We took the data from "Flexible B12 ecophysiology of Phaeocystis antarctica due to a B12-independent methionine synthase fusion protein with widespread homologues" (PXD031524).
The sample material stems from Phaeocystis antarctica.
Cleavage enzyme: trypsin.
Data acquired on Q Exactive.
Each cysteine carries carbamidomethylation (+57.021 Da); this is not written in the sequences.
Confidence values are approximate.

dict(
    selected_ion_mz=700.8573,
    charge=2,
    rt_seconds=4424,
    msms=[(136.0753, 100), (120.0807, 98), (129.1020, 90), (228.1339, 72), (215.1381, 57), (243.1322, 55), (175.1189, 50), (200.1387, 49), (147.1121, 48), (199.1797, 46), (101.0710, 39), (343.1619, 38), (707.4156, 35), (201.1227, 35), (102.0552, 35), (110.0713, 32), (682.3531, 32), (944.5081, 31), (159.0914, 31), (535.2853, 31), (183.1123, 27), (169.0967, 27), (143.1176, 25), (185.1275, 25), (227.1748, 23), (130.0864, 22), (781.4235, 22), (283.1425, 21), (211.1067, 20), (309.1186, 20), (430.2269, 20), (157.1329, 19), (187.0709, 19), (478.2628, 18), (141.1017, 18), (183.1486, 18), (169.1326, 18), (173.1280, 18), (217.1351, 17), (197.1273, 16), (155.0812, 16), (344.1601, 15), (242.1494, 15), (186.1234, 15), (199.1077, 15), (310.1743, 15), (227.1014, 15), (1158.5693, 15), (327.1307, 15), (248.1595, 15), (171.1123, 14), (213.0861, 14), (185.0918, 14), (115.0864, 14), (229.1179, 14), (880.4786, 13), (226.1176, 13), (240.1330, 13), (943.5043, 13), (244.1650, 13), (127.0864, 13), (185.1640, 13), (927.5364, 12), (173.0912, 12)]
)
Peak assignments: {"immonium E": 102.0552, "immonium F": 120.0807, "y1-H2O": 129.1020, "y1-NH3": 130.0864, "immonium Y": 136.0753, "y1": 147.1121, "a2": 215.1381, "GPA internal": 226.1176, "b2": 243.1322, "y2": 310.1743, "y4": 478.2628, "y5": 535.2853, "y6": 682.3531, "y7": 781.4235, "y8": 880.4786, "y10": 1158.5693}
Sequences that fit:
#1 LEYDVVFGPAYK (confidence 99%)
Modified residues: none | Chemical formula: C68H97N13O19 | Theoretical neutral mass: 1399.7024 Da | Backbone bonds with an ion: 8 of 11 | Species: Phaeocystis antarctica | Precursor neutral mass: 1399.700 Da | Order not fixed by the main ion series: L1-E2, Y3-D4, P9-A10